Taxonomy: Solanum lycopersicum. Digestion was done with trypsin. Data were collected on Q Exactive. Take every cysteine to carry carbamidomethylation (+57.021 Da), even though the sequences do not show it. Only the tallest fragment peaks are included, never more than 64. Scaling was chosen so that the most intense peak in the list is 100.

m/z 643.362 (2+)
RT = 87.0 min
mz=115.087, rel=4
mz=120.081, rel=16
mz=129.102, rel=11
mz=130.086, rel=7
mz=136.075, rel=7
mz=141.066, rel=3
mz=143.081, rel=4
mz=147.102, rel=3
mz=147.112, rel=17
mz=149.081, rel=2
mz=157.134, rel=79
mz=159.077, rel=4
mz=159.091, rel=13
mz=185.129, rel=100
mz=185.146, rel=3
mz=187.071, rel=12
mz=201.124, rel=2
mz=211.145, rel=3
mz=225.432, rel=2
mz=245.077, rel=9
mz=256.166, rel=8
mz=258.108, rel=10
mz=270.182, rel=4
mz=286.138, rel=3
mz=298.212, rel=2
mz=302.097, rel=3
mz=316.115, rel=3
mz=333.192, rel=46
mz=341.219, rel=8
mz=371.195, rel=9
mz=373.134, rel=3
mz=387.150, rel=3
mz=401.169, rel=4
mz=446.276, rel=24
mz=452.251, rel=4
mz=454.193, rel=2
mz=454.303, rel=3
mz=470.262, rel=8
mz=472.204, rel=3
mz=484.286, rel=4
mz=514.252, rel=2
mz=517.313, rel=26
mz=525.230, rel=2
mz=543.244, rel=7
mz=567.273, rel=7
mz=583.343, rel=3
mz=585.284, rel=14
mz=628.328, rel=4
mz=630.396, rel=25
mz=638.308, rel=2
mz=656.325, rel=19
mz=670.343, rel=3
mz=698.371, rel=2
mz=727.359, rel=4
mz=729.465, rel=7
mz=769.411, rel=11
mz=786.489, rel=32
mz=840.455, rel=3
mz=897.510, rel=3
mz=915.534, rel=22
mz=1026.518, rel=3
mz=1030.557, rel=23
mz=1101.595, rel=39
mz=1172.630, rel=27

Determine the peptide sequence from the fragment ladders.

Precursor at m/z 643.362 and 2+, hence neutral mass 1284.709 Da.

For the y series, read from the C-terminus and start from water plus a proton (19.018):
y1 147.112: +128.094 = K
y2 333.192: +186.080 = W
y3 446.276: +113.084 = L/I
y4 517.313: +71.037 = A
y5 630.396: +113.083 = L/I
y6 729.465: +99.069 = V
y7 786.489: +57.024 = G
y8 915.534: +129.045 = E
y9 1030.557: +115.023 = D
y10 1101.595: +71.038 = A
y11 1172.630: +71.035 = A
What is left from the last y ion to MH+: 113.09 = L/I

b series, reading in from the N-terminus, initial value a proton (1.007):
b2 185.129: +184.122 = a gap that fits A + L/I (order open)
b3 256.166: +71.037 = A
b4 371.195: +115.029 = D
b? 656.325: +285.130 = a gap that fits E + R, or V + W (order open)
b? 769.411: +113.086 = L/I

IAADEGVLALWK, calculated mass 1284.708 Da, is the peptide that was matched. The steps do not tell L from I, so the letters chosen there are not shown by the ladders.

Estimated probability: 0.99
Labelled peaks: 115.087 int(AA-CO), 129.102 y1-H2O, 130.086 y1-NH3, 143.081 int(AA), 147.112 y1, 157.134 a2, 159.077 int(AD-CO), 159.091 W immonium, 185.129 b2, 187.071 int(AD), 245.077 int(DE), 256.166 b3, 258.108 int(AAD), 270.182 int(GVL), 286.138 int(EGV), 298.212 int(LAL), 302.097 int(DEG), 316.115 int(ADE), 333.192 y2, 341.219 int(GVLA), 371.195 b4, 373.134 int(ADEG), 387.150 int(AADE), 401.169 int(DEGV), 446.276 y3, 517.313 y4, 628.328 a7, 630.396 y5, 656.325 b7, 729.465 y6, 769.411 b8, 786.489 y7, 915.534 y8, 1030.557 y9, 1101.595 y10, 1172.630 y11